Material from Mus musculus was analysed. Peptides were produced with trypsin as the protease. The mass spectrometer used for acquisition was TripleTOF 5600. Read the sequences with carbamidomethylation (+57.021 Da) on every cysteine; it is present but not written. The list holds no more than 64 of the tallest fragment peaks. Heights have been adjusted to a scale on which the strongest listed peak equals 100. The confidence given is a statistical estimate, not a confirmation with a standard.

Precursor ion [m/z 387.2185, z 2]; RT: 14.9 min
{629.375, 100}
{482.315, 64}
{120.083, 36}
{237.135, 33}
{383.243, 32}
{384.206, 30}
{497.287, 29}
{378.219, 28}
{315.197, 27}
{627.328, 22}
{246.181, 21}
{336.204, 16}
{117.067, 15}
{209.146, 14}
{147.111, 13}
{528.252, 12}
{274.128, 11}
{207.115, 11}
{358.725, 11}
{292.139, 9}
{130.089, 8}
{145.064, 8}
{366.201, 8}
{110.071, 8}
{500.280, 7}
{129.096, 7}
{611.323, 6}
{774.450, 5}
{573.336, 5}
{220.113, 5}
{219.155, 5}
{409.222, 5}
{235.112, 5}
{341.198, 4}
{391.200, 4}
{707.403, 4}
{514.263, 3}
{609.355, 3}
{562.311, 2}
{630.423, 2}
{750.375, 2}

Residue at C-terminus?
K = lysine.

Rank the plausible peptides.
GSFVHVK [99%]

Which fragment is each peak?
147.111 y1
246.181 y2
383.243 y3
482.315 y4
629.375 y5
315.197 y5^2+
145.064 b2
391.200 b4
528.252 b5
627.328 b6
130.089 y1-NH3
117.067 a2
378.219 prec-H2O^2+
237.135 int. VH
336.204 int. VHV
384.206 int. FVH
110.071 imm H
120.083 imm F

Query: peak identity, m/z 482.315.
At m/z 482.315 the ion is y4, which denotes the last 4 residues (VHVK), charge 1+.

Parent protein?
Pyrethroid hydrolase Ces2a (Ces2a, Q8QZR3), residues 43 to 49.